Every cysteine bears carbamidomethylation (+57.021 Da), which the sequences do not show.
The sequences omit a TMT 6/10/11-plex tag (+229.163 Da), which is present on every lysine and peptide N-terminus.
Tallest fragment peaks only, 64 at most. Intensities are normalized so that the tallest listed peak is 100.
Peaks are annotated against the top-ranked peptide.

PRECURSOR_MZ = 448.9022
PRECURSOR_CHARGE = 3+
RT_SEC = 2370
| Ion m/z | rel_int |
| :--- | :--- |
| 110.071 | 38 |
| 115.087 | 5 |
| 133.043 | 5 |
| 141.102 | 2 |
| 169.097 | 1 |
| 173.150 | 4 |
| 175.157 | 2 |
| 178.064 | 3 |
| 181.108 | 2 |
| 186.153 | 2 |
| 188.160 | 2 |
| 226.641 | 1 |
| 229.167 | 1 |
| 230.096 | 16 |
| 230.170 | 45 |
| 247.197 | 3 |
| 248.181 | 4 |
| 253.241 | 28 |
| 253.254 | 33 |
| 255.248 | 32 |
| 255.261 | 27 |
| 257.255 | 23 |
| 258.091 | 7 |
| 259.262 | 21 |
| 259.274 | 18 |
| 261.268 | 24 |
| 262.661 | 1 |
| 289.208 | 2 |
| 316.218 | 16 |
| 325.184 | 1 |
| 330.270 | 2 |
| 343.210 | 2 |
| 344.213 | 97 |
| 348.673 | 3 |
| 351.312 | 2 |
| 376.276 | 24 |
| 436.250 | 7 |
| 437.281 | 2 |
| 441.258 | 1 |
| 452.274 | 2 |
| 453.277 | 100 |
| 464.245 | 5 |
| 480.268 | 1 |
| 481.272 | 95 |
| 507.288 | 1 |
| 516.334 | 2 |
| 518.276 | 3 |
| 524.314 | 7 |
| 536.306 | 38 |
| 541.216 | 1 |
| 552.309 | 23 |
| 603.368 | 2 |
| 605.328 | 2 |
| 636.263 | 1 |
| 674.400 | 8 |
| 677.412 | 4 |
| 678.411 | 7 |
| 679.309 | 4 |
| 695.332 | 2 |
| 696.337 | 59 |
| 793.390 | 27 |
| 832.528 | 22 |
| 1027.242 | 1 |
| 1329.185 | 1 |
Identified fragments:
376.276: y1 +K
536.306: y2 +C
696.337: y3 +C
348.673: y3^2
793.390: y4 +P
344.213: b1 +N
481.272: b2 +H
552.309: b3 +A
325.184: b4^2 +P
679.309: y3-17
464.245: b2-17
316.218: a1
453.277: a2
524.314: a3
141.102: int. AP-28
169.097: int. AP
230.096: int. PC-28
258.091: int. PC
110.071: immonium H
133.043: immonium C(cam)
230.170: intact tag
Suggested sequence: NHAPCCK (confidence 99%)
Matched intensity: 66%; Cleavages seen: 6 of 6; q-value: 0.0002; Neutral mass: 1343.685 Da; Residues whose order the peaks leave open: none

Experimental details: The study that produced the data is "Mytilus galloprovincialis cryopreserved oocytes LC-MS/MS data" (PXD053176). Sample species: Mytilus galloprovincialis. Experimental condition: material: oocytes; multiplexed conditions: seawater control, DMSO 1.5 M, ethylene glycol 1.5 M, each cryoprotectant with flash freezing or monitored slow freezing; fraction: 5. The peptides come from proteins digested with trypsin. Source instrument: LTQ Orbitrap Elite.